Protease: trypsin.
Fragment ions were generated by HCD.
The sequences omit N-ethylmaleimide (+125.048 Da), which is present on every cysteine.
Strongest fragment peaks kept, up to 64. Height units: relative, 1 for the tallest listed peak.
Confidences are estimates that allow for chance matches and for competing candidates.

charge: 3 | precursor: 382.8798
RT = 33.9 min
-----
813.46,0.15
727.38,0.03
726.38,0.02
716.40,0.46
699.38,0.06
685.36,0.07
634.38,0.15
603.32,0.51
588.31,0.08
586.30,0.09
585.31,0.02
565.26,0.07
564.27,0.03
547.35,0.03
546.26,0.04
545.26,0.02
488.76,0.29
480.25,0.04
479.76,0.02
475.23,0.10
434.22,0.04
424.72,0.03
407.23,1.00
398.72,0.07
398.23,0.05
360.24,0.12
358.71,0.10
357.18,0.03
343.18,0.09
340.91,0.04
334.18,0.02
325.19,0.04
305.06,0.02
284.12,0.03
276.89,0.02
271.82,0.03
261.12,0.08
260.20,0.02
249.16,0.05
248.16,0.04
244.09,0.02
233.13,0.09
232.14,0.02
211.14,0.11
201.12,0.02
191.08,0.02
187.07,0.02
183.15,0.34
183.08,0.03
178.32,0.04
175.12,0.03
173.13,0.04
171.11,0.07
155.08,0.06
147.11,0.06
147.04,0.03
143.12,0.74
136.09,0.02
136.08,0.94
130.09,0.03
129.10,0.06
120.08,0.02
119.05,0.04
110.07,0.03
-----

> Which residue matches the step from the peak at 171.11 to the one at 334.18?
gap=163.07; residue=tyrosine (Y); residue mass=163.06

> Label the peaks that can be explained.
147.11 y1+
360.24 y3+
603.32 y5+
716.40 y6+
358.71 y6++
813.46 y7+
407.23 y7++
271.82 y7+++
488.76 y8++
171.11 b2+
334.18 b3+
129.10 y1-H2O+
130.09 y1-NH3+
585.31 y5-H2O+
586.30 y5-NH3+
699.38 y6-NH3+
398.23 y7-H2O++
398.72 y7-NH3++
479.76 y8-H2O++
480.25 y8-NH3++
143.12 a2+
183.15 internal-PL-CO
187.07 internal-EG
211.14 internal-PL
233.13 internal-YP-CO
244.09 internal-NE
261.12 internal-YP
325.19 internal-PLN
357.18 internal-LNE
136.08 imm(Y)

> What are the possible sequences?
GLYPLNEGRK
Confidence in the match: 0.99